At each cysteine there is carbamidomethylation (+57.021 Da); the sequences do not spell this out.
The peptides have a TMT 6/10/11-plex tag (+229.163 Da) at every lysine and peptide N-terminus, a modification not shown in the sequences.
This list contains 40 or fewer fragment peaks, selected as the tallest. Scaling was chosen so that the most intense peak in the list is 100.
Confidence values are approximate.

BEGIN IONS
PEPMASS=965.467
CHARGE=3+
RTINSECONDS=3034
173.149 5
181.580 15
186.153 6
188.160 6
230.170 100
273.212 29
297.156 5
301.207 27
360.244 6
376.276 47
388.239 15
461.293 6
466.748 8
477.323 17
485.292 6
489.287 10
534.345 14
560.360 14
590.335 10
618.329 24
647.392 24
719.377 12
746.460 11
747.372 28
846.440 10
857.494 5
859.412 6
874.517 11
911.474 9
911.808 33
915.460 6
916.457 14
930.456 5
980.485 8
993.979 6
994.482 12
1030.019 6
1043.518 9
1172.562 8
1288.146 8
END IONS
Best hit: ASTEEVS(ph)QERSENSIQVSM(ox)TK
Certainty: moderate, 75%
Next best: ASTEEVSQERSENS(ph)IQVSM(ox)TK (very weak, 10%); ASTEEVSQERS(ph)ENSIQVSM(ox)TK (very weak, 10%)
Source protein: Endonuclease ALBA3 (ALBA3, Q8IJX8); Taxon: Plasmodium falciparum; Observed mass: 2893.379 Da
Labelled peaks for the first candidate: cleaved tag 230.170, a1 273.212, b1 301.207, a2 360.244, y1 376.276, b2 388.239, a3 461.293, y2 477.323, b3 489.287, y3-CH4SO 560.360, a4 590.335, b4 618.329, y4-CH4SO 647.392, a5 719.377, y5-CH4SO 746.460, b5 747.372, b6 846.440, y6-CH4SO 874.517, b7-H3PO4 915.460, b16-H3PO4^2 993.979, b16-H3PO4^2+i 994.482, b8-H3PO4 1043.518, b9-H3PO4 1172.562

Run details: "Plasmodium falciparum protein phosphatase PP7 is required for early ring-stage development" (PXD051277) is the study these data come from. The biological material was derived from Plasmodium falciparum 3D7. Conditions of this sample: strain: 3D7 DiCre PP7-HA:loxP; material: schizonts (saponin-lysed parasite pellet); medium: RPMI 1640 with Albumax II in human erythrocytes; extract: SMOAC phosphopeptide enrichment, basic reversed-phase fractionation; tmt channels: vehicle (DMSO) vs rapamycin-induced PP7 disruption, 5 each; fraction: fraction 4. Proteins were proteolysed with trypsin. Run on Orbitrap Eclipse, fragmented with HCD.